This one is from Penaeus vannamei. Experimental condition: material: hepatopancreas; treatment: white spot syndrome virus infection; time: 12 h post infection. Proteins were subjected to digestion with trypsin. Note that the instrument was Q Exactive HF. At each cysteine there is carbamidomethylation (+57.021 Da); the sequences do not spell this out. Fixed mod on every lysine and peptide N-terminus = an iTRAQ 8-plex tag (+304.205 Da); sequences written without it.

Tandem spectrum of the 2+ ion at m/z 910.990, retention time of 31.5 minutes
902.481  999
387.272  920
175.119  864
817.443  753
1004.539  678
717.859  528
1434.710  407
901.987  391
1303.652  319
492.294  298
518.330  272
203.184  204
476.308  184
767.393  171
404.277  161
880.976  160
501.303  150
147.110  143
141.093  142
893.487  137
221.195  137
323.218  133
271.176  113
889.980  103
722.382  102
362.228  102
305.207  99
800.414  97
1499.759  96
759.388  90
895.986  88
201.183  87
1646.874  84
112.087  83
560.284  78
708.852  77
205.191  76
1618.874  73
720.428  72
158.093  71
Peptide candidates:
1) GRPSDSASGISDVLR 99%
PTMs: only the fixed ones
Elemental formula: C68[13C]7H129N24[15N]O27
Monoisotopic mass: 1819.9695 Da
Cleavages seen: 7 of 14
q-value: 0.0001
Termini: one end was not made by the enzyme
Stretches of unproven order: P3-D5, S6-G9, I10-D12
Peak assignments:
175.119,y1+
387.272,y3+
1004.539,y10+
1303.652,y13+
362.228,b1+
518.330,b2+
817.443,b5+
560.284,b9++
1434.710,b12+
717.859,b12++
767.393,b13++
1646.874,b14+
158.093,y1-NH3+
271.176,y2-NH3+
501.303,b2-NH3+
800.414,b5-NH3+
708.852,b12-H2O++
1618.874,a14+
901.987,precursor-H2O++
902.481,precursor-NH3++
112.087,imm R-NH3